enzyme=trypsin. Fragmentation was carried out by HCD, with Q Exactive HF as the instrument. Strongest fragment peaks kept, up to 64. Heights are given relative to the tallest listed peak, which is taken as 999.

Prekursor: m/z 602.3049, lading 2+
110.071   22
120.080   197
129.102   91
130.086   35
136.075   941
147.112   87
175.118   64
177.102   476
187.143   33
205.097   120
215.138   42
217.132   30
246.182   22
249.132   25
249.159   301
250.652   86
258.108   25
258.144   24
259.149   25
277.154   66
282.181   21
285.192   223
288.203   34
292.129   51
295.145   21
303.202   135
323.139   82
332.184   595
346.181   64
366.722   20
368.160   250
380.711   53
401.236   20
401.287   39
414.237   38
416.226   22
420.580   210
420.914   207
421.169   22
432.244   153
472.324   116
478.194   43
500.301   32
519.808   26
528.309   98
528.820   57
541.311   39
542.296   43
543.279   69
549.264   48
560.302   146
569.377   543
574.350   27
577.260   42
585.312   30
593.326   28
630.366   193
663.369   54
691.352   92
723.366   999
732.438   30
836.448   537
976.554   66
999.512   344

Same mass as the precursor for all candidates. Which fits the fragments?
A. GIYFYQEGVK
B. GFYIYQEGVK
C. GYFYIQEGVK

Option B.

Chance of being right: 99%
Fragment ions: 147.112 [y1], 246.182 [y2], 303.202 [y3], 432.244 [y4], 560.302 [y5], 723.366 [y6], 836.448 [y7], 999.512 [y8], 205.097 [b2], 368.160 [b3], 129.102 [y1-H2O], 130.086 [y1-NH3], 285.192 [y3-H2O], 414.237 [y4-H2O], 542.296 [y5-H2O], 543.279 [y5-NH3], 177.102 [a2], 249.159 [int(YI-CO)], 258.108 [int(QE)], 277.154 [int(YI)], 292.129 [int(YQ)], 421.169 [int(YQE)], 478.194 [int(YQEG)], 120.080 [imm F], 136.075 [imm Y]